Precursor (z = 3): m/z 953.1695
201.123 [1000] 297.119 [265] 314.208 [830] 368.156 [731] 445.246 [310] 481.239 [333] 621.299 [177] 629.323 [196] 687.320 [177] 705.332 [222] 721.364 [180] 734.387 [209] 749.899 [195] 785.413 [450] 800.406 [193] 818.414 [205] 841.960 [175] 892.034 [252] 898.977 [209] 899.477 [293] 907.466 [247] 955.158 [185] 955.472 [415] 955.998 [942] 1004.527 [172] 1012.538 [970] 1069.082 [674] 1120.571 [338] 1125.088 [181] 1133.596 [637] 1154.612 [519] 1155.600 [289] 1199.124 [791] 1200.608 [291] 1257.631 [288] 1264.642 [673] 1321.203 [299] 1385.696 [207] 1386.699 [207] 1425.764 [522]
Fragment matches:
721.364 → y7
907.466 → y9 +SV
1120.571 → y12 +GGV
1257.631 → y13 +H
629.323 → y13++
1385.696 → y14 +Q
749.899 → y15++ +I
785.413 → y16++ +A
841.960 → y17++ +I
898.977 → y18++ +N
955.998 → y19++ +N
1012.538 → y20++ +I
1133.596 → y22++ +EL
1199.124 → y23++ +M
201.123 → b2 +TV
314.208 → b3 +I
1125.088 → y22-NH3++
899.477 → y18++ M+1
1386.699 → y14 M+1
Putative IDs:
1) TVIM(ox)MELINNIAIQHGGVSVFGGVGER, probability 0.55
2) TVIMM(ox)ELINNIAIQHGGVSVFGGVGER, probability 0.35

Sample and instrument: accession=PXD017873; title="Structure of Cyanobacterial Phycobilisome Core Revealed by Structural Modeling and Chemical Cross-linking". The sample material stems from Synechocystis sp. PCC 6803 substr. GT-S. Experimental condition: treatment: BS3 chemical cross-linking. The proteins underwent trypsin digestion. Instrument used: Q Exactive HF.